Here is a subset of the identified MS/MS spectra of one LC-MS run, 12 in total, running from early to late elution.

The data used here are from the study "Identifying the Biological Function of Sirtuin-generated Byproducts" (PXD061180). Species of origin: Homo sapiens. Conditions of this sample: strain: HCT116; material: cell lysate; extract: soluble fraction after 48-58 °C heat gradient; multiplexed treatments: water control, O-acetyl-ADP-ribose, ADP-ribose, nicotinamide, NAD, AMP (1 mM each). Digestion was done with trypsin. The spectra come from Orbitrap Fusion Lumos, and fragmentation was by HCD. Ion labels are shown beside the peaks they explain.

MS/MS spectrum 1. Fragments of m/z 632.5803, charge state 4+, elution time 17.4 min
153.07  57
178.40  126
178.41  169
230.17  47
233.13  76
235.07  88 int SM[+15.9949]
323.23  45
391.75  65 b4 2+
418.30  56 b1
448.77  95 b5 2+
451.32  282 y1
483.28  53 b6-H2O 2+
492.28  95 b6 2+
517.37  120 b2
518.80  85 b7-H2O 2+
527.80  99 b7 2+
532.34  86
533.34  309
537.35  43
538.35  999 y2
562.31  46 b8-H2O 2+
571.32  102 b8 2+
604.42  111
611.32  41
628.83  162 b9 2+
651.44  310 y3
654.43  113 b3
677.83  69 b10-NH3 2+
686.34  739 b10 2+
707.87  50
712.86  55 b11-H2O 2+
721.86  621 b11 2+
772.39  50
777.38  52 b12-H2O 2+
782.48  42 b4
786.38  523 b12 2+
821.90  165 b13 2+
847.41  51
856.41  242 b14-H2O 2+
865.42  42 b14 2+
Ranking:
#1 [+304.2071]-LVHQNSASDDAEASM[+15.9949]ISK[+304.2071] (99%)
Chemical formula: C93[13C]14H177N25[15N]4O38S
Error: +1.6 ppm
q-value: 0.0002

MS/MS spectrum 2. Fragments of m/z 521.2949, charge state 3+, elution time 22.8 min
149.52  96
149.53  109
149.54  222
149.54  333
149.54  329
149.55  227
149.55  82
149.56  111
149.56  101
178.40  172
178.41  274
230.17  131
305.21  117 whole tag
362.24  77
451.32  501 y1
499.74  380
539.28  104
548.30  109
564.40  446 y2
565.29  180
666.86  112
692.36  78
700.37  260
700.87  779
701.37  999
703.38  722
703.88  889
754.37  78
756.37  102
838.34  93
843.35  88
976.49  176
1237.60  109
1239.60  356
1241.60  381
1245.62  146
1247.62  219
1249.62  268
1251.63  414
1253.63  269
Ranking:
#1 [+304.2071]-SDAEQYLK[+304.2071] (90%)
Chemical formula: C57[13C]14H114N12[15N]4O22
Error: -1.0 ppm
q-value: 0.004

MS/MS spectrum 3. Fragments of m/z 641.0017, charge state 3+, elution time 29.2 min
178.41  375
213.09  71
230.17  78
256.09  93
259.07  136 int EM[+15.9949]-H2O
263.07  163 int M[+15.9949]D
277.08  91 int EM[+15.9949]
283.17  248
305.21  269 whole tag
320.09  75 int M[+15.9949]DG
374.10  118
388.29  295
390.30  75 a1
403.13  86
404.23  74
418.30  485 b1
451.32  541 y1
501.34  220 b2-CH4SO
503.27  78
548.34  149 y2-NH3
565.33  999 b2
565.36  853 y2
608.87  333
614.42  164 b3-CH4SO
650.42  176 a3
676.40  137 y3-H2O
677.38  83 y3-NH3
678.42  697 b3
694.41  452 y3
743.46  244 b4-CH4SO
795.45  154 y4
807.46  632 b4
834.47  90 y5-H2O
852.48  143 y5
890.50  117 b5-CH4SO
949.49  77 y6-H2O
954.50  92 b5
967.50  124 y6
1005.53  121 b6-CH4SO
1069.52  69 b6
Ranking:
#1 [+304.2071]-LM[+15.9949]IEM[+15.9949]DGTENK[+304.2071] (99%)
Chemical formula: C68[13C]14H139N15[15N]4O28S2
Error: +0.2 ppm
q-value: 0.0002

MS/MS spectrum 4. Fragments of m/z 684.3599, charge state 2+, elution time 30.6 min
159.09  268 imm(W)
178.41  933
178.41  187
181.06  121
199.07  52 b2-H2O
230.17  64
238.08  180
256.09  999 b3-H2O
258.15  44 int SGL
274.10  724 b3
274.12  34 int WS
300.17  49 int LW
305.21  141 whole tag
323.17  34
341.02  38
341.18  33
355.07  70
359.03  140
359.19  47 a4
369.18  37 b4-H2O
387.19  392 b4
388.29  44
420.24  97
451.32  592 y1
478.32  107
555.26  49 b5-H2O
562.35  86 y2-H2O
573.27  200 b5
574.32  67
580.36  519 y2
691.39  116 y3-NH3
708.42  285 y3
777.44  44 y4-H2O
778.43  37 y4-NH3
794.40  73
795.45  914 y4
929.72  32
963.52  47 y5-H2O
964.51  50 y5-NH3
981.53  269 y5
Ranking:
#1 [+42.0106]-SSGLWSQEK[+304.2071] (99%)
Chemical formula: C54[13C]7H95N13[15N]2O20
Error: -0.1 ppm
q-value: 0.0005

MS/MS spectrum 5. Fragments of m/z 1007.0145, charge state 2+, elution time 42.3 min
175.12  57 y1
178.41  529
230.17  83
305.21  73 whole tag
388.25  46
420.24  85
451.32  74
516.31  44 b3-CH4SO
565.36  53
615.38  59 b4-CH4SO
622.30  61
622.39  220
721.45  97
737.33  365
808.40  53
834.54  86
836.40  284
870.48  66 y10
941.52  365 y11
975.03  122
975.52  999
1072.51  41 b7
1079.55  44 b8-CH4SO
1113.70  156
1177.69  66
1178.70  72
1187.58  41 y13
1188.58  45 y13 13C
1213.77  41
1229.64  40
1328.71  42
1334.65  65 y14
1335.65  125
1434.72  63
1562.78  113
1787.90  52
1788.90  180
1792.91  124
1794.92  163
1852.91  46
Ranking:
#1 [+304.2071]-M[+15.9949]GAVFMDAPVSGGVGAAR (90%)
Chemical formula: C80[13C]7H142N22[15N]2O26S2
Error: +0.0 ppm
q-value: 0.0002

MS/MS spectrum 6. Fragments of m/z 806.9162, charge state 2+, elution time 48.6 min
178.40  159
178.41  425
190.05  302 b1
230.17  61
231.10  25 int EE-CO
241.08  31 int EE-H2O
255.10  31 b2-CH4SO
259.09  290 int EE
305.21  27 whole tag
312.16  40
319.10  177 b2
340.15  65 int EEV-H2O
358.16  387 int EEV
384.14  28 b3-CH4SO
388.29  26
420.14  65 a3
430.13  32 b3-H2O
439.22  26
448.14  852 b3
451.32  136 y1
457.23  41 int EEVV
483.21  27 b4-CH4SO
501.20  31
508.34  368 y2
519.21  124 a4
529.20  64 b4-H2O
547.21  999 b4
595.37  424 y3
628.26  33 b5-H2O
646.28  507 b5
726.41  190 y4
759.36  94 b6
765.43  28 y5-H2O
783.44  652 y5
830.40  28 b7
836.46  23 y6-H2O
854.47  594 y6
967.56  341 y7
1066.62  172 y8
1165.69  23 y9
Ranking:
#1 [+42.0106]-M[+15.9949]EEVVIAGMSGK[+304.2071] (99%)
Chemical formula: C62[13C]7H118N14[15N]2O23S2
Error: +0.4 ppm
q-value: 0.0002

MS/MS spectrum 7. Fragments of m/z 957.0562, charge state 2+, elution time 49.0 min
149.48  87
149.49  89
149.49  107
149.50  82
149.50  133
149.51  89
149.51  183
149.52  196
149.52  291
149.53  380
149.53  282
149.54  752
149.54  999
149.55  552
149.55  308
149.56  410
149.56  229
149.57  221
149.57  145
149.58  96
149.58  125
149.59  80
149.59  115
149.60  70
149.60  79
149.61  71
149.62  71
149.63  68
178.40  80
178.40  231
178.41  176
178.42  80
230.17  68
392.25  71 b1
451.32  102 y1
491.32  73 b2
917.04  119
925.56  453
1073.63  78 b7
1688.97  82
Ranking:
#1 [+304.2071]-SVLNNQLLEM[+15.9949]K[+304.2071] (90%)
Chemical formula: C71[13C]14H147N17[15N]4O25S
Error: +1.6 ppm
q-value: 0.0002

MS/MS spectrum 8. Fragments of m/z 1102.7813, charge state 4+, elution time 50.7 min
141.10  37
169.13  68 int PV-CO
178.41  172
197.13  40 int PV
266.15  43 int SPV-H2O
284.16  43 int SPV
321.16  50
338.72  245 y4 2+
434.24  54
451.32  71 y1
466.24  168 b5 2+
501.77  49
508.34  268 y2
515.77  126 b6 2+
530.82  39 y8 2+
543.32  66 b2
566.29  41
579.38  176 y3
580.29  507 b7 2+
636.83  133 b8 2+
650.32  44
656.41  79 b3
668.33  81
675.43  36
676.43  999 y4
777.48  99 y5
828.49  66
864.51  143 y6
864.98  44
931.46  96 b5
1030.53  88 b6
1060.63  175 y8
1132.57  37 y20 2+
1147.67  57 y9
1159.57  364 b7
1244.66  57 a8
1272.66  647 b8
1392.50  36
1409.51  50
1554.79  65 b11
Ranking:
#1 [+304.2071]-THLC[+57.0215]DVEIPGQGPM[+15.9949]C[+57.0215]ESNSTM[+15.9949]PGPSLESPVSTPAGK[+304.2071] (90%)
Chemical formula: C172[13C]14H301N45[15N]4O65S4
Error: -0.6 ppm
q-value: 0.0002

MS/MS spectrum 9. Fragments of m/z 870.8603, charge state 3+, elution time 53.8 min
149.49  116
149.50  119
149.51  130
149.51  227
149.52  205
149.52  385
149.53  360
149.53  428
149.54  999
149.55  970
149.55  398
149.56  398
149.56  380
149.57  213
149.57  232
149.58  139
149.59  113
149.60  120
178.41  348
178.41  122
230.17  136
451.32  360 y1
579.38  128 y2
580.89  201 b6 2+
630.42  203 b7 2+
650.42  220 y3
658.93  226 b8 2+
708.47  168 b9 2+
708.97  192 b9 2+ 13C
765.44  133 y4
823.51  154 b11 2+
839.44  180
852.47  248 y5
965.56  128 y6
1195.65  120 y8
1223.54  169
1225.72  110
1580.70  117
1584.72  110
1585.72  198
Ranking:
#1 [+304.2071]-GK[+304.2071]PVGLVGVTELSDAQK[+304.2071] (99%)
Chemical formula: C98[13C]21H203N23[15N]6O34
Error: +0.6 ppm
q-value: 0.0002

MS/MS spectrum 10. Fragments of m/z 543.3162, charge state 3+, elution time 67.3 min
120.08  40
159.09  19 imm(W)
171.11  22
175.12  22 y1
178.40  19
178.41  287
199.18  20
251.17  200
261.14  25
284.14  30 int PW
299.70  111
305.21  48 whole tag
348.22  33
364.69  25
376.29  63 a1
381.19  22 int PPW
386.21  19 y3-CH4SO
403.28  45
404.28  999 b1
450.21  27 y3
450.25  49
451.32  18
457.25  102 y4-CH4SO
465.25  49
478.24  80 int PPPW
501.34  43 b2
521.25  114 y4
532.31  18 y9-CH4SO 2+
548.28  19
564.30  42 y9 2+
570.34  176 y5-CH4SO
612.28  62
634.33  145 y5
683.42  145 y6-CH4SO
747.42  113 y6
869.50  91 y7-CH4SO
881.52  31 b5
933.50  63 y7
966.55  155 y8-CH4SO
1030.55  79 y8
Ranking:
#1 [+304.2071]-VPPPWLIAM[+15.9949]QR (99%)
Chemical formula: C70[13C]7H123N17[15N]2O17S
Error: +1.7 ppm
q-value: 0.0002

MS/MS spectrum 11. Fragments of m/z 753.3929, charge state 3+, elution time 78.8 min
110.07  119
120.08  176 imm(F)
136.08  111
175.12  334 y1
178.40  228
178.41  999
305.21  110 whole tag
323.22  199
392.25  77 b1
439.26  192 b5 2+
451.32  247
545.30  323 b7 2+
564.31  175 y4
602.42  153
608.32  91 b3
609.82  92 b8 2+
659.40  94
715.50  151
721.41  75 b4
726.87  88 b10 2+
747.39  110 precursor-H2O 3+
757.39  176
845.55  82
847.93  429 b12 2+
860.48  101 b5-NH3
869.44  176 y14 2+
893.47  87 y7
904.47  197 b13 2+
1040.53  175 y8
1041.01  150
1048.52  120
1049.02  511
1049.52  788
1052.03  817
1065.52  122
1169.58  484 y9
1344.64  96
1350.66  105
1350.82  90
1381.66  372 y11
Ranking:
#1 [+304.2071]-SESIRPDEFSLEIFER (99%)
Chemical formula: C94[13C]7H157N23[15N]2O33
Error: +0.8 ppm
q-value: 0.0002

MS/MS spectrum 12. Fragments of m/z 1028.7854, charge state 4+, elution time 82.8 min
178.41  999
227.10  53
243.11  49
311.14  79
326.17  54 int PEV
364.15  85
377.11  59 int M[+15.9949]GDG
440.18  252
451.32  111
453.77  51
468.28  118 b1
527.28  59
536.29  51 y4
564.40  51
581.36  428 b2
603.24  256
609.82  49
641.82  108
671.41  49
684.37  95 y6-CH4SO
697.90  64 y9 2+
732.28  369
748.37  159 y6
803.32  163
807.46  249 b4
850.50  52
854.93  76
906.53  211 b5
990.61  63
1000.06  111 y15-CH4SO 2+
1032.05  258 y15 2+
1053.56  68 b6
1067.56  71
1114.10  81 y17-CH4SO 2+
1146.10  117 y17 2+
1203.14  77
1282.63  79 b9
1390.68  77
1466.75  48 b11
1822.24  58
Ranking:
#1 [+304.2071]-YLPEVM[+15.9949]GDGLANQINNPEVEVDITK[+304.2071]PDM[+15.9949]TIR (90%)
Chemical formula: C166[13C]14H293N41[15N]4O59S2
Error: +0.5 ppm
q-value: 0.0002